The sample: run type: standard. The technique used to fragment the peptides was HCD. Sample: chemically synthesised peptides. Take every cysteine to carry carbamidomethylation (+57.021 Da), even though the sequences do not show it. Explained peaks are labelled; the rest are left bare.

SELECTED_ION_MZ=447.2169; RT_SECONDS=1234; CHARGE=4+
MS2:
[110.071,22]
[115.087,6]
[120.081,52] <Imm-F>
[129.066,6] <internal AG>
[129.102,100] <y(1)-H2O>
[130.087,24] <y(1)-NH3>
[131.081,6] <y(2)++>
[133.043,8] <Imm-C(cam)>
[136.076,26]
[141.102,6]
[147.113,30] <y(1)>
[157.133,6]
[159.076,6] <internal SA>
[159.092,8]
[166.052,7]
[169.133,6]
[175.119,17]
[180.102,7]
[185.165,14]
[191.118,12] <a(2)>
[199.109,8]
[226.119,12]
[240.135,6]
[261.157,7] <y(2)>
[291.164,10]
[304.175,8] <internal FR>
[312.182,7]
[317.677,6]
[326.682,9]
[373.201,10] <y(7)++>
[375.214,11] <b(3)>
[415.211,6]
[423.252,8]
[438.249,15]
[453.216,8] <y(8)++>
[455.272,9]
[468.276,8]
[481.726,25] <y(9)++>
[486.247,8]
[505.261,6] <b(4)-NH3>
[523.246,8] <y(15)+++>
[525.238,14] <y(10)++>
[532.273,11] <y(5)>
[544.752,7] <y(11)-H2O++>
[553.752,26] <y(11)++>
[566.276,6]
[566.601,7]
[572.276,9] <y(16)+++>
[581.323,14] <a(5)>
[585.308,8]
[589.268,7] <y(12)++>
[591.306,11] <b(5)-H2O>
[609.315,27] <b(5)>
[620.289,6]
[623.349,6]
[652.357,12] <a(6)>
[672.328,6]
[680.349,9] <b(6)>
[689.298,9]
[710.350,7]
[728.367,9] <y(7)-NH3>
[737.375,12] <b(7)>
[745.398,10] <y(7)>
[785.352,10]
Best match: AFRFSAGSGCGRPSSNK
How sure: 99%
Modifications: only the fixed ones
Elemental formula: C74H116N26O24S
Calculated monoisotopic mass: 1784.8377 Da
Share of listed intensity explained: 62%
Bond coverage: 12 of 16